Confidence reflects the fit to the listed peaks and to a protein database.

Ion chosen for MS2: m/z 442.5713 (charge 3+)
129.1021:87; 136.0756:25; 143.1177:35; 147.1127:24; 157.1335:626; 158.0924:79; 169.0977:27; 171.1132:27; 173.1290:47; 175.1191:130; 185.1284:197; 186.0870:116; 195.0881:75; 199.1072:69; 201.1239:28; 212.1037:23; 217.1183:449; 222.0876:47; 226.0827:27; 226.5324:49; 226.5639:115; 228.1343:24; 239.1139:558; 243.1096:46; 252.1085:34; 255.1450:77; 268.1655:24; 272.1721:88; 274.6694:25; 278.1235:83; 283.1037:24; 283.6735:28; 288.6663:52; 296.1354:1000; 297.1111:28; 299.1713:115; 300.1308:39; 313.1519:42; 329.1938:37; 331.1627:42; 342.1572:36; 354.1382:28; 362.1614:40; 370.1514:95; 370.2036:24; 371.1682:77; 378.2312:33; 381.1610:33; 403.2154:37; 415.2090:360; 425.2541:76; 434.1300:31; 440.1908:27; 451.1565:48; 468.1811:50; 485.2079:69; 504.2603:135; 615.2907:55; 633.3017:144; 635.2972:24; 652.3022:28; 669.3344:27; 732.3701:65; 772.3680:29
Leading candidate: KHNLTVETMPR (90%)
Modified residues: none | Elemental formula: C56H96N18O17S | Error: -0.1 ppm | Cleavages seen: 6 of 10 | Source protein: Alpha-mannosidase (Ferpe_1013, H9UC79)
Peak annotations: y1-NH3 at 158.0924; y1 at 175.1191; y2-NH3 at 255.1450; y2 at 272.1721; b5-H2O²⁺ at 288.6663; y3 at 403.2154; y4 at 504.2603; y5-H2O at 615.2907; y5 at 633.3017; y6 at 732.3701

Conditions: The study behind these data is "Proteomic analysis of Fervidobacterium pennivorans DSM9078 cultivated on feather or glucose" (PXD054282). The origin of the sample is Fervidobacterium pennivorans DSM 9078. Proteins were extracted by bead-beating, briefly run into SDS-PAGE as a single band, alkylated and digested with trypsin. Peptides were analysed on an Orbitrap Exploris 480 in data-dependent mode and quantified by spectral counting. Recorded for this sample: strain: DSM 9078; genome: CP003260. Digestion: trypsin. MS instrument: Orbitrap Exploris 480.